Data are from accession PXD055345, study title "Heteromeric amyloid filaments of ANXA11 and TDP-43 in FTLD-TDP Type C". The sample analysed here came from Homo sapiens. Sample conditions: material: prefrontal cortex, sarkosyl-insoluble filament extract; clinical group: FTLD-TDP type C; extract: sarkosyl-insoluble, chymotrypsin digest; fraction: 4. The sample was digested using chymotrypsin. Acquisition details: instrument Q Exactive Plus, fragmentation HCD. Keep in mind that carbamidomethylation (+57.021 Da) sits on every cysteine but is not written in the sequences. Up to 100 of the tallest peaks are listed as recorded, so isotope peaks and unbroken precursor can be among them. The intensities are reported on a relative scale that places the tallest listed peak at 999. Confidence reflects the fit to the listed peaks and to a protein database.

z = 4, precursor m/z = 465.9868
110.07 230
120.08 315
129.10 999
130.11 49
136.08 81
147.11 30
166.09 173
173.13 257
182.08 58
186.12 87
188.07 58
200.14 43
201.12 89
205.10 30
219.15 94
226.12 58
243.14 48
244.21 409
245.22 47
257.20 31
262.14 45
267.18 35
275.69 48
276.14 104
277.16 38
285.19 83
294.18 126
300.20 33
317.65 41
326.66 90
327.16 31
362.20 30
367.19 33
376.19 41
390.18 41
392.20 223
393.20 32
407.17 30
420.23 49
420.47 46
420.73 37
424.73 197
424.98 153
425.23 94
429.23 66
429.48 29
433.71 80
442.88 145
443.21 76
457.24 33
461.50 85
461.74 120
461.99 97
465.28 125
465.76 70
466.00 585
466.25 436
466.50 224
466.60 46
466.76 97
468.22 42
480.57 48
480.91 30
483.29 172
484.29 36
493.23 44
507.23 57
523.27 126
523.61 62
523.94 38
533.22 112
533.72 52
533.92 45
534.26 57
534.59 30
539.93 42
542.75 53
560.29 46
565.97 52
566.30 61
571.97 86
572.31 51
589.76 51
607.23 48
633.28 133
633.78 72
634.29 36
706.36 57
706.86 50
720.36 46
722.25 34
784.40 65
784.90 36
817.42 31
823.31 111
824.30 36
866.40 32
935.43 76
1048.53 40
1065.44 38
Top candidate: GKVPTISINKTDGCHAY, probability 99%
PTMs: only the fixed ones
Calculated monoisotopic mass: 1859.9200 Da
Matched intensity: 16%
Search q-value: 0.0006
Organism: Homo sapiens
Neutral mass: 1859.918 Da
Stretches of unproven order: G1-K2, P4-T5, N9-K10, G13-C14, H15-A16
Fragment ions: 110.07 (H immonium); 136.08 (Y immonium); 182.08 (y1); 186.12 (b2); 257.20 (a3); 267.18 (b3-H2O); 285.19 (b3); 390.18 (y3); 483.29 (b5); 484.29 (b5 13C); 533.22 (y9++); 533.72 (y9++ 13C); 589.76 (y10++); 607.23 (y5); 633.28 (y11++); 633.78 (y11++ 13C); 722.25 (y6); 823.31 (y7); 824.30 (y7 13C); 1065.44 (y9)